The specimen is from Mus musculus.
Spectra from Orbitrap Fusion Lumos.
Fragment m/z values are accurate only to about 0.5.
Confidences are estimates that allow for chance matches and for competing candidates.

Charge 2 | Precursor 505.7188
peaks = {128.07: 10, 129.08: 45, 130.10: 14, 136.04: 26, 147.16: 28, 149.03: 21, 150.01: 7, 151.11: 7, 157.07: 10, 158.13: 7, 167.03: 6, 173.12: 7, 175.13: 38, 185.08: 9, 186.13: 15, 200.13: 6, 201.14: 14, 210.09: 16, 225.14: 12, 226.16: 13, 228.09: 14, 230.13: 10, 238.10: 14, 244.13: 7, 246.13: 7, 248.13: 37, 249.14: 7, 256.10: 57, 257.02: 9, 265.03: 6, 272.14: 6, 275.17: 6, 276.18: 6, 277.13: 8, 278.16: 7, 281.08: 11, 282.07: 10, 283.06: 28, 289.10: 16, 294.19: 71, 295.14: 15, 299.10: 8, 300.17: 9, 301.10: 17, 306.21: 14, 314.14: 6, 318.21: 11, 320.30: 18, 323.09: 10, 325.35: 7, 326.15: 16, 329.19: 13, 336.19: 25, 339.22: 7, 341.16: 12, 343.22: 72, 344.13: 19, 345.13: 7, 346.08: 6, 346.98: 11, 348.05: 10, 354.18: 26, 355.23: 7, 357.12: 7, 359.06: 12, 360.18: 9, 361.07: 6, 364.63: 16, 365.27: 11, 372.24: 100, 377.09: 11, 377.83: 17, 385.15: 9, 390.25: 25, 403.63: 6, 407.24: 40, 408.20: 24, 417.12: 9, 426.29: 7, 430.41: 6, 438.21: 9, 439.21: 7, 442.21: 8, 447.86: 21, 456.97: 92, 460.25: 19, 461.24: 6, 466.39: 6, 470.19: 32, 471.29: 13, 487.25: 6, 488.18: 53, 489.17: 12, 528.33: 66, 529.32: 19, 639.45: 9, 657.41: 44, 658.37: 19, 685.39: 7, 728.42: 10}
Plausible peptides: {"S(ph)DAEGKPAR": 0.99}
Monoisotopic mass: 1009.4230 Da
Bond coverage: 7 of 8
From protein: Transcription elongation factor A protein-like 5 (Tceal5, Q8CCT4)
Order not shown by the fragments: S1-D2
What each peak is: y1 at 175.13; b2-H3PO4 at 185.08; y2 at 246.13; b3-H3PO4 at 256.10; b2-H2O at 265.03; b2 at 283.06; a3 or y3-NH3 at 326.15; y3 at 343.22; b3 at 354.18; b3 iso1 at 355.23; b4-H3PO4 at 385.15; b5-H3PO4 at 442.21; p-H3PO4²⁺ at 456.97; y4 at 471.29; y5 at 528.33; y5 iso1 at 529.32; y6 at 657.41; y6 iso1 at 658.37; y7 at 728.42